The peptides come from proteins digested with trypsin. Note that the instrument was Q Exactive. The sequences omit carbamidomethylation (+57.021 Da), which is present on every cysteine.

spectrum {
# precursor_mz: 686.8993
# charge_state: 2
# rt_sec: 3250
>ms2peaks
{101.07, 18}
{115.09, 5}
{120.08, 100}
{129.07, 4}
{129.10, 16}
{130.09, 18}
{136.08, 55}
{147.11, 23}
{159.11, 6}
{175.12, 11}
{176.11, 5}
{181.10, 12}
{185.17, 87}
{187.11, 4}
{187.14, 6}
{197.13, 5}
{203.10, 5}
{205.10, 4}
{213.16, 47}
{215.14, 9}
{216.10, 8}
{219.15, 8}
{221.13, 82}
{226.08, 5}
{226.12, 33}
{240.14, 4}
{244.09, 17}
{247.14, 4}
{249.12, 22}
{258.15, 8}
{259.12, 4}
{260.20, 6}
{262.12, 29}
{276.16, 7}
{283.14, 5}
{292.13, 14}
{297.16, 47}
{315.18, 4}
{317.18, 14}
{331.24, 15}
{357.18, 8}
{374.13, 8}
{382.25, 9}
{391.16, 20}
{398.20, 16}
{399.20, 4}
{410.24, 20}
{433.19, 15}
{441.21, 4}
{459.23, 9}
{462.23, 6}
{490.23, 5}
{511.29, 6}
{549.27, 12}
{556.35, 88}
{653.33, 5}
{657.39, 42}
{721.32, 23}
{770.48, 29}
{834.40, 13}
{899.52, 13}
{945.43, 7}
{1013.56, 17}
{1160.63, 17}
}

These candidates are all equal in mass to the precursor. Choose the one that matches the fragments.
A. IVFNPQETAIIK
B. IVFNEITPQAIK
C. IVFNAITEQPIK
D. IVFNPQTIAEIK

B - IVFNEITPQAIK. Matches among the b and y ions: 6 for A, 10 for B, 6 for C and 6 for D.

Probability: 99%
Ions assigned: 101.07 = imm Q, 120.08 = imm F, 129.10 = y1-H2O, 130.09 = y1-NH3, 147.11 = y1, 185.17 = a2, 187.14 = int(IT-CO), 197.13 = int(IT-H2O), 213.16 = b2, 215.14 = int(IT), 216.10 = int(NE-CO), 219.15 = int(VF-CO), 226.08 = int(NE-H2O), 226.12 = int(PQ), 244.09 = int(NE), 247.14 = int(VF), 260.20 = y2, 262.12 = int(FN), 297.16 = int(PQA), 331.24 = y3, 357.18 = int(NEI), 391.16 = int(FNE), 398.20 = int(TPQA), 410.24 = int(PQAI), 490.23 = int(VFNE), 556.35 = y5, 657.39 = y6, 770.48 = y7, 899.52 = y8, 1013.56 = y9, 1160.63 = y10